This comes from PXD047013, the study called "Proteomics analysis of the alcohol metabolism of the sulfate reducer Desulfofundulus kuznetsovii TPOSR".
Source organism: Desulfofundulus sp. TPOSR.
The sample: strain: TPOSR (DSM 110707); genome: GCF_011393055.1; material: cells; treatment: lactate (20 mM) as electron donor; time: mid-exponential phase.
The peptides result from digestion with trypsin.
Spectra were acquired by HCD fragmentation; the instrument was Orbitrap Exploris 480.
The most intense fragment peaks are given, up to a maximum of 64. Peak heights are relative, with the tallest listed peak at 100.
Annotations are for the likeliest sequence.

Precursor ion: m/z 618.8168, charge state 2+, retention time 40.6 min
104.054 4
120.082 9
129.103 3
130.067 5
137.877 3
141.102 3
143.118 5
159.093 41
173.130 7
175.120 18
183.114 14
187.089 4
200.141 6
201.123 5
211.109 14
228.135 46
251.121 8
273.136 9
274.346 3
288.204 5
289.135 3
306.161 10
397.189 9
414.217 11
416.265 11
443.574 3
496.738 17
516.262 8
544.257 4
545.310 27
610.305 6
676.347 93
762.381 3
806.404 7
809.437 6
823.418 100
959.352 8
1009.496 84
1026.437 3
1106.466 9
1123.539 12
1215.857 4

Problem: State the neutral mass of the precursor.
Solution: 1235.619 Da [(m/z − 1.00728) × 2].

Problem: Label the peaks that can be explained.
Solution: 104.054 (imm. M); 120.082 (imm. F); 159.093 (imm. W); 175.120 (y1); 200.141 (a2); 211.109 (b2-NH3); 228.135 (b2); 288.204 (y2); 397.189 (b3-NH3); 414.217 (b3); 416.265 (y3); 496.738 (y7-NH3²⁺); 544.257 (b4-NH3); 545.310 (y4); 610.305 (precursor-NH3²⁺); 676.347 (y5); 823.418 (y6); 1009.496 (y7); 1123.539 (y8)

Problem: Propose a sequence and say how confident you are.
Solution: {"LNWFMEQLR": "99%"}

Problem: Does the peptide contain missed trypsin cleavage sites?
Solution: No missed sites.

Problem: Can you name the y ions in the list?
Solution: y1, y2, y3, y4, y5, y6, y7 and y8.

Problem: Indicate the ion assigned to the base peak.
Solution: m/z 823.418 = y6; the last 6 residues (FMEQLR), charge 1+.